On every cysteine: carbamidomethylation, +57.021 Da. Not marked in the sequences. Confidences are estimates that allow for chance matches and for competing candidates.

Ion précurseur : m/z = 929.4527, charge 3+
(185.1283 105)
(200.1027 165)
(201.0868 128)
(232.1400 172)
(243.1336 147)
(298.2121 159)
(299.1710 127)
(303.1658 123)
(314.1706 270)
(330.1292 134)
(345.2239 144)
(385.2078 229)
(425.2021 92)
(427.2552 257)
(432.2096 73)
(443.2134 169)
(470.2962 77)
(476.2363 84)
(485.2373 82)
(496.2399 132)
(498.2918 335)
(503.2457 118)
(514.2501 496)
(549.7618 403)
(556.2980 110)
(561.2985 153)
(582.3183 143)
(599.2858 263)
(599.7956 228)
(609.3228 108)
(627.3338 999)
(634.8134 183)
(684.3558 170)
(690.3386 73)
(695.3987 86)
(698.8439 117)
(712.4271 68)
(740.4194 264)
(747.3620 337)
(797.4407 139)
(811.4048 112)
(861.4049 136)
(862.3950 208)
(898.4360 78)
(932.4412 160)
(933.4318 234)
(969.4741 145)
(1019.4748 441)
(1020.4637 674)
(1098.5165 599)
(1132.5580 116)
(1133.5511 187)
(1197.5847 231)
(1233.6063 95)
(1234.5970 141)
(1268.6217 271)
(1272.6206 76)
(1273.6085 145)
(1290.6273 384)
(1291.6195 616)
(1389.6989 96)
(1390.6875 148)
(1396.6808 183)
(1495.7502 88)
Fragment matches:
- 232.1400: y2 +GR
- 345.2239: y3 +I
- 561.2985: y5 +SE
- 690.3386: y6 +E
- 747.3620: y7 +G
- 861.4049: y8 +N
- 932.4412: y9 +A
- 1019.4748: y10 +S
- 1132.5580: y11 +I
- 1233.6063: y12 +T
- 1290.6273: y13 +G
- 1389.6989: y14 +V
- 811.4048: b8
- 898.4360: b9 +S
- 969.4741: b10 +A
- 485.2373: b10^2
- 1098.5165: b11 +E
- 549.7618: b11^2
- 1197.5847: b12 +V
- 1268.6217: b13 +A
- 634.8134: b13^2
- 1396.6808: b14 +Q
- 698.8439: b14^2
- 1495.7502: b15 +V
- 1272.6206: y13-H2O
- 1273.6085: y13-NH3
- 476.2363: b10-H2O^2
- 200.1027: int. AQ
- 201.0868: int. AE
- 243.1336: int. EI
- 299.1710: int. VAQ
- 1291.6195: y13+i
Sequences that fit:
- AASRPVNDSAEVAQVGTISANGESEIGR isolated at M+1: medium, 80%
- something unlisted: very low, 20%

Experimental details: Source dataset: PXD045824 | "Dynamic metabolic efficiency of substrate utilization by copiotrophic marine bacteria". The study covers Alteromonas macleodii and Ruegeria pomeroyi DSS-3. The sample: strain: DSS-3; material: cells; medium: glucose + acetate. Digested with trypsin. The instrument used was Orbitrap Fusion.